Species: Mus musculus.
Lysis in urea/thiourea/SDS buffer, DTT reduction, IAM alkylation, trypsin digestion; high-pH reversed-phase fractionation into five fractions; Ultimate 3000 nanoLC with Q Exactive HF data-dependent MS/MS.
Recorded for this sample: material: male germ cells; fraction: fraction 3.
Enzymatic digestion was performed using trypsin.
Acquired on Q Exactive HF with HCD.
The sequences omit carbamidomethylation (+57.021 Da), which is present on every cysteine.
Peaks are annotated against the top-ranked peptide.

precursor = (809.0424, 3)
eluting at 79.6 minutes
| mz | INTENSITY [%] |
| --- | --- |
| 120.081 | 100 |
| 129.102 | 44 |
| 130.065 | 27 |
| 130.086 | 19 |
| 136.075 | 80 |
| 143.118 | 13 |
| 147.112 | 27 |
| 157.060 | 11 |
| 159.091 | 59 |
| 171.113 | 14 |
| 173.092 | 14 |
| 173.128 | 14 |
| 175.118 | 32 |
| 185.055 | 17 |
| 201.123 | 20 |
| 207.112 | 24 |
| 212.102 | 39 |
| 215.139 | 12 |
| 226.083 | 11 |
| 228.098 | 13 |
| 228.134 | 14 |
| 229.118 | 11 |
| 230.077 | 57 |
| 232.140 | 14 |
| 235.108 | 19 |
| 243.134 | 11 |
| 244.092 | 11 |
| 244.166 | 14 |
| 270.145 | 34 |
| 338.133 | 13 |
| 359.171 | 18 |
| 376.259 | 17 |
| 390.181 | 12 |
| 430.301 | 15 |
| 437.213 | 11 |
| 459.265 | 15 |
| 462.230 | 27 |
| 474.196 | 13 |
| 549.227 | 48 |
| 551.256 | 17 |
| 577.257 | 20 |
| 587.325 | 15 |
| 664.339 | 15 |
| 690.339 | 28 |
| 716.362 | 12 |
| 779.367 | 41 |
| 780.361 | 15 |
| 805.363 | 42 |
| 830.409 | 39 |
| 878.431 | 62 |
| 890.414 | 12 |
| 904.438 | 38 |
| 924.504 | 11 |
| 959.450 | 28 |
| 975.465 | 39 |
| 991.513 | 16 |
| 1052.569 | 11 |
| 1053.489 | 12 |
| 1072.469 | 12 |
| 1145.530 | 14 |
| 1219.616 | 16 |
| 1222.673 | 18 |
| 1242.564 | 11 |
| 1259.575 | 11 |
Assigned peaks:
y1: 175.118
y4: 459.265
y5: 587.325
y6: 716.362
y7: 830.409
y8: 959.450
y9: 1145.530
y10: 1259.575
b7: 890.414
b2-H2O: 185.055
immonium Y: 136.075
immonium W: 159.091
Suggested sequence: SDKLWEMYINWENEQGNLR
Reliability: very high, 99%
Alternatives: none
Calculated mass: 2424.1168 Da
Error: -4.7 ppm
Explained intensity: 22%
Observed mass: 2424.105 Da
Order taken from the database: S1-M7, Y8-I9, G16-L18